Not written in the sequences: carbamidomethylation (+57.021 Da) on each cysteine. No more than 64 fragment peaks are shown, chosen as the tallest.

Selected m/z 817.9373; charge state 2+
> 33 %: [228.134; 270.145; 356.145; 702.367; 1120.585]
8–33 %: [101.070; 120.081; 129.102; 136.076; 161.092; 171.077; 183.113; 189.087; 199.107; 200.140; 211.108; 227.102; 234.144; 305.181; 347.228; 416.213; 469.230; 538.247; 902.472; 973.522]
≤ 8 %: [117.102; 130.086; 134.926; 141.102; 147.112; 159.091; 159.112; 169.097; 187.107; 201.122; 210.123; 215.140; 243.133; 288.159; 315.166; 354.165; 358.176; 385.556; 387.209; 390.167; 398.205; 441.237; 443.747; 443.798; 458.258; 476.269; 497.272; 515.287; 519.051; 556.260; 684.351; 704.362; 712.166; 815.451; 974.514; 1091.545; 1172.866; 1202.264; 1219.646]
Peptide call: TSVQVFASLPEEISK
Confidence: firm
Elemental formula: C73H119N17O25
Calculated mass: 1633.8563 Da
Bond coverage: 12 of 14
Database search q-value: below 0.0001
Source protein: Pyrophosphate--fructose 6-phosphate 1-phosphotransferase (pfp, A0A0B7GS32)
Residues: 358-372
Measured neutral mass: 1633.860 Da
Residues the ladder does not order: T1-S2, P10-E11
Fragment matches: y6+ (702.367), internal-PEE (356.145), internal-VQ (228.134), y10+ (1120.585), b3-H2O+ (270.145), imm(F) (120.081), internal-LPEE (469.230), y1-H2O+ (129.102), internal-PE (227.102), b4+ (416.213), b2+ (189.087), y9+ (973.522), imm(Q) (101.070), y8+ (902.472), internal-VQ-CO (200.140), y2+ (234.144), a2+ (161.092), y3+ (347.228), internal-SL-H2O (183.113), internal-PE-CO (199.107), b2-H2O+ (171.077), y11+ (1219.646), y1-NH3+ (130.086), internal-PEEIS (556.260), y7+ (815.451), y4+ (476.269), internal-SVQ (315.166), internal-SL (201.122), y6-H2O+ (684.351), y1+ (147.112), b5-H2O+ (497.272), internal-SV-CO (159.112), internal-EI-CO (215.140), internal-SV (187.107), b5+ (515.287), internal-EI (243.133), b4-H2O+ (398.205), internal-SV-H2O (169.097), y4-H2O+ (458.258), b3+ (288.159)

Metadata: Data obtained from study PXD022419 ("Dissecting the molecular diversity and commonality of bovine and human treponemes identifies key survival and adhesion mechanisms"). The sample: material: cell pellet. The digest was prepared with trypsin. Spectrometer: Q Exactive.